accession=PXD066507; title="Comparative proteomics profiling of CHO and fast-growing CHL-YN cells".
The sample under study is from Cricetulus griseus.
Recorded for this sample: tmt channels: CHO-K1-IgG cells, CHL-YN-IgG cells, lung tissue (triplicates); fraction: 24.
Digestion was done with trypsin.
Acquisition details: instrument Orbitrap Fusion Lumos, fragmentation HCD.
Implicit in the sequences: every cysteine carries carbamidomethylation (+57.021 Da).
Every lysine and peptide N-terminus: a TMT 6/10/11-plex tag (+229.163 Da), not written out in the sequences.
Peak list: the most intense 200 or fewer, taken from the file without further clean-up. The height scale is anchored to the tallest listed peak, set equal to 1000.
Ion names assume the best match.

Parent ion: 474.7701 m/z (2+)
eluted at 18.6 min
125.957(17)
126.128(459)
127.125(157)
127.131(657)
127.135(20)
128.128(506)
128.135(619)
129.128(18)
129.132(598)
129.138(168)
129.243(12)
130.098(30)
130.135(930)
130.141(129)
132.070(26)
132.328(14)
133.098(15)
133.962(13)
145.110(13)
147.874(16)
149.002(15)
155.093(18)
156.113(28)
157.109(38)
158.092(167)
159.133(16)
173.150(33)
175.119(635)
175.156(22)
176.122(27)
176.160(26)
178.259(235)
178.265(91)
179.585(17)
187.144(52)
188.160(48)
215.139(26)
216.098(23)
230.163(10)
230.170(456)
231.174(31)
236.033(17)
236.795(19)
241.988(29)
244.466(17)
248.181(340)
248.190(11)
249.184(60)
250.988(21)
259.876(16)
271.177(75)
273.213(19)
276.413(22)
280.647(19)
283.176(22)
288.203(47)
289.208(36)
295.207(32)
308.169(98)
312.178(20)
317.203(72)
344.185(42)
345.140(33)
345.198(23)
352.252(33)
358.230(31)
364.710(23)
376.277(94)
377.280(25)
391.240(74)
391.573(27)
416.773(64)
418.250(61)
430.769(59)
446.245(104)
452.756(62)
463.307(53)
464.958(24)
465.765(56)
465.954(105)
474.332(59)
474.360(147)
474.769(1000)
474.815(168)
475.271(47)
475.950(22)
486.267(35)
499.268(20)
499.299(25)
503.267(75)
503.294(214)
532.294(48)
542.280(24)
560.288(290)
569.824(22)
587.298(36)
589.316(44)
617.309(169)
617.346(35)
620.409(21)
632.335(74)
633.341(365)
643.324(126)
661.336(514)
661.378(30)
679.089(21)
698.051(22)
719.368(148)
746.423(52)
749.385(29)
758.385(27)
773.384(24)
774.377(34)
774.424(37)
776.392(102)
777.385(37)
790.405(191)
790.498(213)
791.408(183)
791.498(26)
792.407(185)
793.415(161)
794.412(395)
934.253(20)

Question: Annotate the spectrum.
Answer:
* 175.119 = y1 +R
* 288.203 = y2 +I
* 503.294 = y5 +GGT
* 632.335 = y6 +E
* 317.203 = b1 +S
* 446.245 = b2 +E
* 503.267 = b3 +G
* 560.288 = b4 +G
* 661.336 = b5 +T
* 774.424 = b6 +I
* 157.109 = y1-18
* 158.092 = y1-17
* 271.177 = y2-17
* 486.267 = y5-17
* 542.280 = b4-18
* 643.324 = b5-18
* 418.250 = a2
* 532.294 = a4
* 633.341 = a5
* 746.423 = a6
* 465.765 = precursor-18^2+
* 474.769 = precursor^2+
* 216.098 = internal GGT
* 345.140 = internal EGGT
* 230.170 = intact tag
* 126.128 = reporter ion
* 127.125 = reporter ion
* 127.131 = reporter ion
* 127.135 = reporter ion
* 128.128 = reporter ion
* 128.135 = reporter ion
* 129.128 = reporter ion
* 129.132 = reporter ion
* 129.138 = reporter ion
* 130.135 = reporter ion
* 130.141 = reporter ion
* 176.122 = y1 iso1
* 231.174 = intact tag iso1
* 475.271 = precursor^2+ iso1

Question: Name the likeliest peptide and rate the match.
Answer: SEGGTIR, 98%

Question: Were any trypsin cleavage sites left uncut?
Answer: It has none.

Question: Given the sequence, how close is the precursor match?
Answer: The calculated m/z comes out at 474.7692, for an error of +1.8 ppm.

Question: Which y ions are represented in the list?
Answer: y1, y2, y5 and y6.